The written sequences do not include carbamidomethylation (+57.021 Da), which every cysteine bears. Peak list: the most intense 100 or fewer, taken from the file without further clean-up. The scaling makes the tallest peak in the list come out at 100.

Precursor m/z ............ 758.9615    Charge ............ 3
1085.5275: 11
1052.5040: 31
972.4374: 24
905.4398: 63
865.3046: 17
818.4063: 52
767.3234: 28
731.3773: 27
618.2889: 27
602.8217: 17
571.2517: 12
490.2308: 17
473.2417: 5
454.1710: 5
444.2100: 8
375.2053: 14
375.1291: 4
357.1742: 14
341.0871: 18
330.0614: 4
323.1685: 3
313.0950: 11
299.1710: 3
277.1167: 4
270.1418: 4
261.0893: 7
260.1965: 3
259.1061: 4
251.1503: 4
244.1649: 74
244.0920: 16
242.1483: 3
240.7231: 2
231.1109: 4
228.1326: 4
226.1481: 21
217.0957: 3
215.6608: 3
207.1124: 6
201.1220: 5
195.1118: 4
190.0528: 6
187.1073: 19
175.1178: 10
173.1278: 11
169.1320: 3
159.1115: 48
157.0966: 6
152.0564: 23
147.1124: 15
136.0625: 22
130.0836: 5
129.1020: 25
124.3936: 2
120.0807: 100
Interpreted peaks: 147.1124 (y(1) +K); 244.1649 (y(2) +P); 375.2053 (y(3) +M); 490.2308 (y(4) +D); 618.2889 (y(5) +Q); 731.3773 (y(6) +L); 818.4063 (y(7) +S); 905.4398 (y(8) +S); 1052.5040 (y(9) +F); 187.1073 (b(2) +SV); 129.1020 (y(1)-H2O); 130.0836 (y(1)-NH3); 865.3046 (b(8)-H3PO4); 159.1115 (a(2)); 173.1278 (int SL-CO); 201.1220 (int SL); 242.1483 (int LQ); 244.0920 (int QD); 259.1061 (int EF-H2O); 261.0893 (int EM); 277.1167 (int EF); 357.1742 (int LQD); 444.2100 (int SLQD); 120.0807 (imm. F)
Possible identities:
#1 SVAS[Phospho]NQS[Phospho]EMEFSSLQDMPK, probable, 90%
Mods: phosphorylation on S4 and phosphorylation on S7; Monoisotopic mass: 2273.8623 Da; Cleavages seen: 10 of 18; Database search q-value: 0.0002; Source protein: Cell cycle and apoptosis regulator protein 2 (CCAR2, Q8N163); Position in protein: 675-693; Precursor neutral mass: 2273.863 Da; Residues the ladder does not order: S1-V2, A3-E10

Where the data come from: Sample species: Homo sapiens. Sample details: material: cancer cell line. Cleaved with trypsin. Recorded on Q Exactive Plus.